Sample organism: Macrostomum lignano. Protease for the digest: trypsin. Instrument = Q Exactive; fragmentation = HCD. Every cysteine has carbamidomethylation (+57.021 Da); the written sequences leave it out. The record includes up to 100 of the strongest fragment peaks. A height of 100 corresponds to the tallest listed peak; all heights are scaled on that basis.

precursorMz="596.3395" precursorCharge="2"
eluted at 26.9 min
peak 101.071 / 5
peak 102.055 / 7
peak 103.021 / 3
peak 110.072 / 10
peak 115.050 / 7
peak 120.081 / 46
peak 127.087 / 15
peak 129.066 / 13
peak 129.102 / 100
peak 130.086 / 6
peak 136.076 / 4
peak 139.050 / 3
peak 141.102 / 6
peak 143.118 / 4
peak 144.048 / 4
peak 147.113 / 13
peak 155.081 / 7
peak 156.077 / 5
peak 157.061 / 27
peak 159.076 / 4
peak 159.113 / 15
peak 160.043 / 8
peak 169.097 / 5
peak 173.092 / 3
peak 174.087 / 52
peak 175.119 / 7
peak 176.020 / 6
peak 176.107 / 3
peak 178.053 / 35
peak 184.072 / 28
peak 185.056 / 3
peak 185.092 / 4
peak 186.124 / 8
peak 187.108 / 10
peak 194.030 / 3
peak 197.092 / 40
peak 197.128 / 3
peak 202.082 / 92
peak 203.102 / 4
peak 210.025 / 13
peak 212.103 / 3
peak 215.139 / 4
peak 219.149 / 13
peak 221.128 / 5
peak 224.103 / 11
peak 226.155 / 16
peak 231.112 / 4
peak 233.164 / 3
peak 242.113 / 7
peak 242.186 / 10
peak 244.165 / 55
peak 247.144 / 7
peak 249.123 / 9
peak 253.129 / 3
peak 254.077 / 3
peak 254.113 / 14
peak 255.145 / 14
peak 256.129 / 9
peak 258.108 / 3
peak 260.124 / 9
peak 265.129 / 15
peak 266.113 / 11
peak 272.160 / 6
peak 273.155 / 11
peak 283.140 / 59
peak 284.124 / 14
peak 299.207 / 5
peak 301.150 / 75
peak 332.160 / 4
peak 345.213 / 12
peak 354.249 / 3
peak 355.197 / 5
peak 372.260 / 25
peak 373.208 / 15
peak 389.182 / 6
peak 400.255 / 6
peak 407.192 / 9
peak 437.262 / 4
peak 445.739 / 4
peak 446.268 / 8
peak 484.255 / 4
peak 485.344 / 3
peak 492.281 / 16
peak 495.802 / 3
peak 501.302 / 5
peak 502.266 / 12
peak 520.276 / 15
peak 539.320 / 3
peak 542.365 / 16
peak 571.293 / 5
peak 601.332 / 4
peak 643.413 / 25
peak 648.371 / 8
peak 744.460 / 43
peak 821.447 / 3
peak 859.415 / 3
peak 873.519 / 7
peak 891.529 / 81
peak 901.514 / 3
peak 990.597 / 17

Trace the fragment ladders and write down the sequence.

Precursor record: m/z 596.3395 | charge 2+ | neutral mass 1190.664 Da.

From a start of water plus a proton (19.018), the y ions read from the C-terminal end:
y1 147.113: +128.095 = K
y2 244.165: +97.052 = P
y3 372.260: +128.095 = K
y4 485.344: +113.084 = L/I
y5 542.365: +57.021 = G
y6 643.413: +101.048 = T
y7 744.460: +101.047 = T
y8 891.529: +147.069 = F
y9 990.597: +99.068 = V
MH+ minus the last y ion: 201.07 = a gap consistent with N + S

For the b series, read from the N-terminus and start from a proton (1.007):
b2 202.082: +201.075 = a gap consistent with N + S
b3 301.150: +99.068 = V

Partial sequence: [201.075]VFTTGLKPK. L = Leu or Ile.

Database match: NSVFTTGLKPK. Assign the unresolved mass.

Gap 201.075 -> NS (201.075)
The peptide's calculated mass is 1190.666 Da.

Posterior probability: 99%
Peak annotations: Imm-F = 120.081, y1-18 = 129.102, y1-17 = 130.086, y1 = 147.113, int TG = 159.076, int SV-28 = 159.113, int SV-18 = 169.097, a2 = 174.087, b2-18 = 184.072, b2-17 = 185.056, int TT-18 = 185.092, int SV = 187.108, b2 = 202.082, int TT = 203.102, int VF-28 = 219.149, int FT-28 = 221.128, y2-18 = 226.155, int FT-18 = 231.112, int TTG-18 = 242.113, int LK = 242.186, y2 = 244.165, int VF = 247.144, int FT = 249.123, int TTG = 260.124, int TGL = 272.160, a3 = 273.155, b3-18 = 283.140, b3-17 = 284.124, int GLK = 299.207, b3 = 301.150, y3-18 = 354.249, y3 = 372.260, int TTGL = 373.208, int TGLK = 400.255, int FTTG = 407.192, y8-18^2+ = 437.262, y8^2+ = 446.268, y4 = 485.344, y9^2+ = 495.802, y10^2+ = 539.320, y5 = 542.365, y6 = 643.413, y7 = 744.460, y8-18 = 873.519, y8 = 891.529, y9 = 990.597